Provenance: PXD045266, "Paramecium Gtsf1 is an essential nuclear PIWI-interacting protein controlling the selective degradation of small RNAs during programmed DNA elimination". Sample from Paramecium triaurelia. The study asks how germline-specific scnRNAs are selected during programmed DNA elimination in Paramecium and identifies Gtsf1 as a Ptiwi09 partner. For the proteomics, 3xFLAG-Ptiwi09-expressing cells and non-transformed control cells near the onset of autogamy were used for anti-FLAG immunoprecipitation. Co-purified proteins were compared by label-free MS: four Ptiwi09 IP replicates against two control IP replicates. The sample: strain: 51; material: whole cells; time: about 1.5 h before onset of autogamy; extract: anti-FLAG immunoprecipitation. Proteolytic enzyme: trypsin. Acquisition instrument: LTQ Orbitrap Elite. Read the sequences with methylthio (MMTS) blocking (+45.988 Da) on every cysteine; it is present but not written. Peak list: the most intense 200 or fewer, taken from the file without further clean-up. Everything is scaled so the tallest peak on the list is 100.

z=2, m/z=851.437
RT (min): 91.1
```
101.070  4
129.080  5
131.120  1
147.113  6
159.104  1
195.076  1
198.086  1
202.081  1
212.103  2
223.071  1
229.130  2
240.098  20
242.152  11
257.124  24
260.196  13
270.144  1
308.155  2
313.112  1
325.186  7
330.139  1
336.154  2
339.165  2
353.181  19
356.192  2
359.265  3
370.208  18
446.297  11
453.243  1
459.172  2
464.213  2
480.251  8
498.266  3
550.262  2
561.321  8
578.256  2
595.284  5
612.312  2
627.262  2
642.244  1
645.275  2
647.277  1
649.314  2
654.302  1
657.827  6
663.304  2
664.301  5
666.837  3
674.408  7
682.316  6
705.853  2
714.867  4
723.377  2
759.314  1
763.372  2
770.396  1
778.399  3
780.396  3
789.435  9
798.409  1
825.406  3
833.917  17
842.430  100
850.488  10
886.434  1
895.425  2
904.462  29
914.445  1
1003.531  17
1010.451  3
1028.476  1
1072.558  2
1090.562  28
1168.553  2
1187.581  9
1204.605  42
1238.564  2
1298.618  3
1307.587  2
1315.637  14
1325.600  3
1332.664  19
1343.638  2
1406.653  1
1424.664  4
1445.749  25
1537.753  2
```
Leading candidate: QQLQNSVDDLDSVLK, probability 0.99
Mods: none
Calculated mass: 1700.8581 Da
Matched intensity: 83%
Cleavages seen: 13 of 14
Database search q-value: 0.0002
Residues whose order the peaks leave open: none
Peak assignments: 842.430 (p-H2O²⁺); 1204.605 (y11); 904.462 (y8); 1090.562 (y10); 1445.749 (y13); 257.124 (b2); 240.098 (b2-NH3); 353.181 (b3-NH3); 1332.664 (y12); 370.208 (b3); 1003.531 (y9); 1315.637 (y12-NH3); 260.196 (y2); 242.152 (internal QL); 446.297 (y4); 789.435 (y7); 1187.581 (y11-NH3); 561.321 (y5); 674.408 (y6); 682.316 (b6-NH3); 657.827 (y12-H2O²⁺); 147.113 (y1); 595.284 (b5-NH3); 101.070 (a1); 1424.664 (b13-H2O); 714.867 (y13-NH3²⁺); 1010.451 (b9-H2O); 1325.600 (b12-H2O); 359.265 (y3); 778.399 (y14-H2O²⁺); 498.266 (b4); 666.837 (y12²⁺); 780.396 (b7-H2O); 356.192 (internal LQN); 1238.564 (b11-H2O); 1537.753 (b14-H2O); 723.377 (y13²⁺); 229.130 (a2); 895.425 (b8-H2O); 1072.558 (y10-H2O); 459.172 (internal DDLD); 612.312 (b5); 330.139 (internal QNS); 798.409 (b7); 202.081 (internal NS)